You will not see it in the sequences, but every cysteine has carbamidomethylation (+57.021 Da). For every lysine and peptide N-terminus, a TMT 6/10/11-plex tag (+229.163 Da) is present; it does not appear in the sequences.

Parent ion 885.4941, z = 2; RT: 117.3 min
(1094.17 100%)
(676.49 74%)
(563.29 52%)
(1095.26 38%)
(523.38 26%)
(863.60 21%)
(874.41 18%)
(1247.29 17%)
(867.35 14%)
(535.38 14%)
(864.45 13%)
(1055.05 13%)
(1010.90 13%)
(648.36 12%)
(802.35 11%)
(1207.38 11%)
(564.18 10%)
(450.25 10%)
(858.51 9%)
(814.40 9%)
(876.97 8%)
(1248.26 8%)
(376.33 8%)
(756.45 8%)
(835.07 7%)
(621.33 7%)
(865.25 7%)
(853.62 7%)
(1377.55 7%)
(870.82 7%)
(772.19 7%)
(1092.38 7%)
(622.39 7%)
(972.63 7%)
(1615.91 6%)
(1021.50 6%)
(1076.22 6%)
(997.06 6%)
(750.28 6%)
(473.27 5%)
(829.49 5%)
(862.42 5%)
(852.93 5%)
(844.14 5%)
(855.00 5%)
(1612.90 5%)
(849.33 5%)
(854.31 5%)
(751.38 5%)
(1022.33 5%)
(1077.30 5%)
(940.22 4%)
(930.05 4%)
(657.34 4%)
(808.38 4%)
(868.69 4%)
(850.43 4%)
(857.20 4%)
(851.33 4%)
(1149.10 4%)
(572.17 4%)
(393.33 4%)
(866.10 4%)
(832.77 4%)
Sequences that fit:
1. YGLIPGTSNDFK (99%)
Modifications: only the fixed ones
Chemical formula: C76[13C]8H130N16[15N]2O23
Calculated monoisotopic mass: 1768.9765 Da
Matched intensity: 50%
Bond coverage: 6 of 11
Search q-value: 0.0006
Protein match: Zinc finger and BTB domain-containing protein 10 (ZBTB10, Q96DT7)
Measured neutral mass: 1768.974 Da
Order not shown by the fragments: P5-D10
Interpreted peaks:
| m/z | ion |
|---|---|
| 376.33 | y1 |
| 393.33 | b1 |
| 450.25 | b2 |
| 523.38 | y2 |
| 535.38 | a3 |
| 563.29 | b3 |
| 564.18 | b3 M+1 |
| 621.33 | y3-17 |
| 648.36 | a4 |
| 676.49 | b4 |
| 1094.17 | y8 |
| 1095.26 | y8 M+1 |
| 1207.38 | y9 |

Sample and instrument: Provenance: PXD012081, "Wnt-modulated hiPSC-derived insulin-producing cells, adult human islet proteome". The sample material stems from Homo sapiens. Sample details: run type: fraction series; material: hiPSC-derived pancreatic endocrine cells and adult pancreatic islets (mixed in TMT pool); extract: basic pH reversed-phase peptide fraction. Digestion protease: trypsin. MS2 spectra: CID, acquired on Orbitrap Fusion. Fragment m/z values are accurate only to about 0.5.